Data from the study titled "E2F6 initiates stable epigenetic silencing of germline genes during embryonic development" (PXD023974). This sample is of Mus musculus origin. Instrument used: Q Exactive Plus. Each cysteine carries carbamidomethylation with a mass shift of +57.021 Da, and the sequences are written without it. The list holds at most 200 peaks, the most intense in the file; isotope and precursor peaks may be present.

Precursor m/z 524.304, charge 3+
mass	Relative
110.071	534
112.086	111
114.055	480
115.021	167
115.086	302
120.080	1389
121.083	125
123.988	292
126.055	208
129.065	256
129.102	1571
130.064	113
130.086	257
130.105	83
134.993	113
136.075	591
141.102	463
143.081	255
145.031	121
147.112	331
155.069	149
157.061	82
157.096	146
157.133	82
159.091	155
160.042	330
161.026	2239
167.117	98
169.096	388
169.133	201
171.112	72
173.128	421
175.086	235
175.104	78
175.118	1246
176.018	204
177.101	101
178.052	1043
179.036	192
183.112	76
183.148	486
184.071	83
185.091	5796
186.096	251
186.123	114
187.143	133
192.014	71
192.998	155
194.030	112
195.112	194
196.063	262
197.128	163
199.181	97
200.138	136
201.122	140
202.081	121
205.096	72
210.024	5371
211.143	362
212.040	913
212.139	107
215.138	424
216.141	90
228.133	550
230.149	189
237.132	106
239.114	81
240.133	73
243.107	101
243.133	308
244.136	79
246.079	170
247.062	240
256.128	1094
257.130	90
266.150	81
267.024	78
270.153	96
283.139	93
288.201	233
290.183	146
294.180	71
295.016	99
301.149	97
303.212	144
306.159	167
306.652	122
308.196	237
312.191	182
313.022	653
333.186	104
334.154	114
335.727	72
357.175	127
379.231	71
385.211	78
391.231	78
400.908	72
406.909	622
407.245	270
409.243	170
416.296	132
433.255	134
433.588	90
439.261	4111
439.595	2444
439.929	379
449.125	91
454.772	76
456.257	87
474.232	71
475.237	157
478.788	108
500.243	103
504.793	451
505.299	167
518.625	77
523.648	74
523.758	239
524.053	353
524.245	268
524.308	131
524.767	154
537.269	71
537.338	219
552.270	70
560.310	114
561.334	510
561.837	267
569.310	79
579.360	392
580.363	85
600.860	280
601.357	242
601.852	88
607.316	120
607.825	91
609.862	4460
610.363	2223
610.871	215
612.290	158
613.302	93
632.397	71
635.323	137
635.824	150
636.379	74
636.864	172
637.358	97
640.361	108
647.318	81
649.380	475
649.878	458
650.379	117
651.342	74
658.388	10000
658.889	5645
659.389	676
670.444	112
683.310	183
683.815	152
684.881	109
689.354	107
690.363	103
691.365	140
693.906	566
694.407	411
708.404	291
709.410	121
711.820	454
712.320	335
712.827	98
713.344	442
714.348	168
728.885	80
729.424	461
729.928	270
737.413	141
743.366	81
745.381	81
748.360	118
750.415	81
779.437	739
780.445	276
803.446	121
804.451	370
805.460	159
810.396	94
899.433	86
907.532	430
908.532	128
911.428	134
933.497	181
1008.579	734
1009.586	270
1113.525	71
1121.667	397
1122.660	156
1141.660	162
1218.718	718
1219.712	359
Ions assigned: 175.118 [y1+ +R]; 303.212 [y2+ +K]; 416.296 [y3+ +L]; 579.360 [y4+ +Y]; 290.183 [y4++]; 708.404 [y5+ +E]; 779.437 [y6+ +A]; 907.532 [y7+ +K]; 1008.579 [y8+ +T]; 504.793 [y8++]; 1121.667 [y9+ +L]; 561.334 [y9++]; 1218.718 [y10+ +P]; 609.862 [y10++]; 658.388 [y11++ +P]; 439.261 [y11+++]; 693.906 [y12++ +A]; 729.424 [y13++ +A]; 114.055 [b1+ +(+42.01)-A]; 185.091 [b2+ +A]; 256.128 [b3+ +A]; 200.138 [y3-NH3++]; 600.860 [y10-H2O++]; 649.380 [y11-H2O++]; 157.096 [a2+]; 228.133 [a3+]; 518.625 [prec-NH3+++]; 524.308 [prec+++]; 115.086 [AA-CO internal]; 141.102 [AP-CO internal]; 143.081 [AA internal]; 167.117 [PP-CO internal]; 169.096 [AP internal]; 183.148 [PL-CO internal]; 187.143 [LT-CO internal]; 195.112 [PP internal]; 197.128 [LT-H2O internal]; 211.143 [PL internal]; 212.139 [TK-H2O internal]; 215.138 [LT internal]; 230.149 [TK internal]; 240.133 [AAP internal]; 266.150 [APP internal]; 294.180 [PLT-H2O internal]; 308.196 [PPL internal]; 312.191 [PLT internal]; 379.231 [APPL internal]; 409.243 [PPLT internal]; 537.338 [PPLTK internal]; 640.361 [PLTKAE internal]; 112.086 [imm. R-NH3]; 136.075 [imm. Y]; 186.096 [b2+ iso1]; 216.141 [LT internal iso1]; 257.130 [b3+ iso1]; 439.595 [y11+++ iso1]; 439.929 [y11+++ iso2]; 505.299 [y8++ iso1]; 561.837 [y9++ iso1]; 580.363 [y4+ iso1]; 601.357 [y10-H2O++ iso1]; 601.852 [y10-H2O++ iso2]; 610.363 [y10++ iso1]; 610.871 [y10++ iso2]; 649.878 [y11-H2O++ iso1]; 650.379 [y11-H2O++ iso2]; 658.889 [y11++ iso1]; 659.389 [y11++ iso2]; 694.407 [y12++ iso1]; 709.410 [y5+ iso1]; 729.928 [y13++ iso1]; 780.445 [y6+ iso1]; 908.532 [y7+ iso1]; 1009.586 [y8+ iso1]; 1122.660 [y9+ iso1]; 1219.712 [y10+ iso1]
Peptide call: (+42.01)-AAAPPLTKAEYLKR (99%)
Molecular formula: C72H119N19O20 | Monoisotopic mass: 1569.8879 Da | Intensity explained: 64% | Source protein: BUD13 homolog (Bud13, Q8R149) | Residues: 2-15